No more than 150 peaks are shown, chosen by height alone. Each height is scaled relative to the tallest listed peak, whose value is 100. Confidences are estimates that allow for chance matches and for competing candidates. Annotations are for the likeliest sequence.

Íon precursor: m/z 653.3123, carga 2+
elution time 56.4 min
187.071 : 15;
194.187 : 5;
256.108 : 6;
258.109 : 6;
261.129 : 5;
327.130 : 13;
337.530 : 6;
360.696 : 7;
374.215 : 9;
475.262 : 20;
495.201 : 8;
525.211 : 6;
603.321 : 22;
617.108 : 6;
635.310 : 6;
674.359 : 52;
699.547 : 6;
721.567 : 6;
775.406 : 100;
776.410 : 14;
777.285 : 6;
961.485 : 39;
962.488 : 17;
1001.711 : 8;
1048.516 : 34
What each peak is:
y(4) 374.215
y(5) 475.262
y(6) 603.321
y(7) 674.359
y(8) 775.406
y(9) 961.485
y(10) 1048.516
b(2) 187.071
b(3) 258.109
b(4)-H2O 327.130
y(8) isotope 776.410
y(9) isotope 962.488
Peptide call: EGASWTAQTAGAR
Estimated probability: 0.99
Mods: none
Chemical formula: C54H84N18O20
Error: -0.7 ppm
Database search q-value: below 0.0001
Source protein: Fibrobacter succinogenes major paralogous domain-containing protein (CT0060, Q8KGA8)
Stretches of unproven order: E1-G2, A10-R13

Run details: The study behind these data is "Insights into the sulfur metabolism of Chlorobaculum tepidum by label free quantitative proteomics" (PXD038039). organism=Chlorobaculum tepidum TLS. Sample conditions: material: whole cell lysate; time: 20 hours post incubation. Proteins were cut into peptides with trypsin. Fragmented by HCD.